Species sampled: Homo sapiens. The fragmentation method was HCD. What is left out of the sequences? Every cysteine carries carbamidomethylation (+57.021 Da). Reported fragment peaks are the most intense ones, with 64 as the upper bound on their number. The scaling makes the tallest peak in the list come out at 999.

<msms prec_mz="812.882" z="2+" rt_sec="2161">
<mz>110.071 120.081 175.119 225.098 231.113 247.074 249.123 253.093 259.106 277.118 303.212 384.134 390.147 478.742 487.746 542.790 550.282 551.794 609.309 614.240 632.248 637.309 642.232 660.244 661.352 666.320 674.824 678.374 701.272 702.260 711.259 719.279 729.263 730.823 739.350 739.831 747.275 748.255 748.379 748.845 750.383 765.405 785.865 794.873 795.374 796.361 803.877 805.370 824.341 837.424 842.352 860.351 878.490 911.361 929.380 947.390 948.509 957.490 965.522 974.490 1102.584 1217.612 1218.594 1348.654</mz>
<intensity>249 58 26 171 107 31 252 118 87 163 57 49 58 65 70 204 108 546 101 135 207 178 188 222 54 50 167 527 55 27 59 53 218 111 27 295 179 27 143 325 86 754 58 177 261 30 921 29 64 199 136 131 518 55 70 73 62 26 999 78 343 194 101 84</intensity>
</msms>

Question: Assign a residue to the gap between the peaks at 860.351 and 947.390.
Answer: A residue mass of 87.032, that of serine (S), matches the observed gap of 87.039.

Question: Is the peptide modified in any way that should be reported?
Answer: No, none to report.

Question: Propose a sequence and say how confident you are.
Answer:
1. EFMDHSISPFMRK - high

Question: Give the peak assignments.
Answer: 110.071: imm(H), 120.081: imm(F), 225.098: internal-HS, 247.074: internal-MD, 249.123: a2, 253.093: internal-DH, 259.106: b2-H2O, 277.118: b2, 303.212: y2, 384.134: internal-MDH, 390.147: b3-H2O, 542.790: y9-H2O(2+), 551.794: y9(2+), 609.309: y10(2+), 632.248: a5, 642.232: b5-H2O, 660.244: b5, 661.352: y5-NH3, 666.320: y11-NH3(2+), 674.824: y11(2+), 678.374: y5, 719.279: a6, 729.263: b6-H2O, 730.823: b12-H2O(2+), 739.350: y12-H2O(2+), 739.831: b12(2+), 747.275: b6, 748.379: y6-NH3, 765.405: y6, 803.877: p-H2O(2+), 842.352: b7-H2O, 860.351: b7, 878.490: y7, 929.380: b8-H2O, 947.390: b8, 965.522: y8, 1102.584: y9, 1217.612: y10, 1348.654: y11

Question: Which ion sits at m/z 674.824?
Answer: The m/z 674.824 peak is y11(2+), meaning the last 11 residues (MDHSISPFMRK), charge 2+.

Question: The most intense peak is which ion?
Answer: At m/z 965.522 the ion is y8, which denotes the last 8 residues (SISPFMRK), charge 1+.

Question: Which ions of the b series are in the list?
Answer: b2, b5, b6, b7, b8 and b12.